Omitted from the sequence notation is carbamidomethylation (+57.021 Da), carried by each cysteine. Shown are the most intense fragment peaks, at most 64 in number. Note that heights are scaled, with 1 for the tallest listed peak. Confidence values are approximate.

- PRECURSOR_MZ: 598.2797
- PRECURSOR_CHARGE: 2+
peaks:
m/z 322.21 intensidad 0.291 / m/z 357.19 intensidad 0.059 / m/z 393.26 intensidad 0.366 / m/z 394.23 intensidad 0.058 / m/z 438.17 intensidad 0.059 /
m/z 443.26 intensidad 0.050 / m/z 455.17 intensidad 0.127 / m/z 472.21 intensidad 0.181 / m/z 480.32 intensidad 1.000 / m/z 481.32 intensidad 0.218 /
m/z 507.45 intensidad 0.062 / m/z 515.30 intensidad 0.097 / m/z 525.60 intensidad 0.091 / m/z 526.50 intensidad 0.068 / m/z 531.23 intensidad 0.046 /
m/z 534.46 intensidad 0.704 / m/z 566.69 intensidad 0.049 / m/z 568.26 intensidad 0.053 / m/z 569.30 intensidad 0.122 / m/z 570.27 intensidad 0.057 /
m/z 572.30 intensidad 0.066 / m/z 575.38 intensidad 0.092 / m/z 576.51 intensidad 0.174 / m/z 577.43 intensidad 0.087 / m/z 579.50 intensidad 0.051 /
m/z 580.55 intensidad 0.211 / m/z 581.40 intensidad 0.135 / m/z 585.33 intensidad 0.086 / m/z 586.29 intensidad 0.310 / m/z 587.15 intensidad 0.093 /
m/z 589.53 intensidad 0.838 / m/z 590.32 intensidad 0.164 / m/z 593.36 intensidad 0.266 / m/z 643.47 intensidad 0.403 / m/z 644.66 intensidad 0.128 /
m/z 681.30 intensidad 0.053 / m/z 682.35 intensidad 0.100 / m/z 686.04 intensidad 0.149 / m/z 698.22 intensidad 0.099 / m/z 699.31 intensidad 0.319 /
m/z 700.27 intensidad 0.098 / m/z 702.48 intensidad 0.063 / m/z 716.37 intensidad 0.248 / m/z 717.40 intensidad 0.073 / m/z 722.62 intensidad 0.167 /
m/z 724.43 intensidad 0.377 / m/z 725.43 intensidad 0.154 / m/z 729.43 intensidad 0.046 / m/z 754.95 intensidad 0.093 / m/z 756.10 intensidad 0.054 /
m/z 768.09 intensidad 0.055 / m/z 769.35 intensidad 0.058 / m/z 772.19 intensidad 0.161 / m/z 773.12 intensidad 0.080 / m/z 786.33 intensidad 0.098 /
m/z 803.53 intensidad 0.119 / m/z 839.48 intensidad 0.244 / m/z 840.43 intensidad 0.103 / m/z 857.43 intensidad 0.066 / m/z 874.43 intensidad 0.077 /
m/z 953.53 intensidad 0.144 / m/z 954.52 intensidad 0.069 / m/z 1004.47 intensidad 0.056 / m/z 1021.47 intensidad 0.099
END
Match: GANNDMLSAFR (very high, 99%)
Elemental formula: C49H78N16O17S; Calculated monoisotopic mass: 1194.5452 Da; Precursor error: -0.3 ppm; Backbone bonds with an ion: 9 of 10; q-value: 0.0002; Protein: MI domain-containing protein (CHLRE_17g696250v5, A0A2K3CNL9); Residues: 870-880
Peak assignments:
y2: 322.21
b4: 357.19
y3: 393.26
y3 iso1: 394.23
b5-NH3: 455.17
b5: 472.21
y4: 480.32
y4 iso1: 481.32
y9++: 534.46
y5-H2O: 575.38
b6-H2O: 585.33
precursor-H2O++: 589.53
y5: 593.36
b7-NH3: 699.31
b7-NH3 iso1: 700.27
b7: 716.37
b7 iso1: 717.40
y6: 724.43
y6 iso1: 725.43
b8-NH3: 786.33
b8: 803.53
y7: 839.48
y7 iso1: 840.43
b9-NH3: 857.43
b9: 874.43
y8: 953.53
y8 iso1: 954.52
b10-NH3: 1004.47
b10: 1021.47

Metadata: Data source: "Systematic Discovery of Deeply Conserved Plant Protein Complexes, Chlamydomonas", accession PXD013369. Sample source (organism): Chlamydomonas reinhardtii. Co-fractionation mass spectrometry (CF-MS) of Chlamydomonas reinhardtii native protein extracts, used to find conserved plant protein complexes. Whole-organism extract of strain UTEX 90 was separated by size exclusion and by ion exchange chromatography. An attempted nuclear extract of the cell-wall-less strain UTEX 2337 was separated by size exclusion. Each fraction was analysed by LC-MS/MS. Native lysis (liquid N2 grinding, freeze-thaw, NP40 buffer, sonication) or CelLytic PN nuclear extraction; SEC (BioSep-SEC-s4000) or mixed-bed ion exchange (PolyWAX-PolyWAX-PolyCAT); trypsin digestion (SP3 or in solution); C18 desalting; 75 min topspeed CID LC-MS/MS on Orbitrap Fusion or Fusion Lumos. Sample details: run type: fraction series; strain: UTEX 2337 (cell wall-less); material: whole cells; extract: nuclear extract (CelLytic PN kit); method: size exclusion fractionation (BioSep-SEC-s4000), Orbitrap Fusion; fraction: 27. Protein digestion was performed with trypsin. Low-resolution MS/MS; allow 0.5 m/z on fragment masses.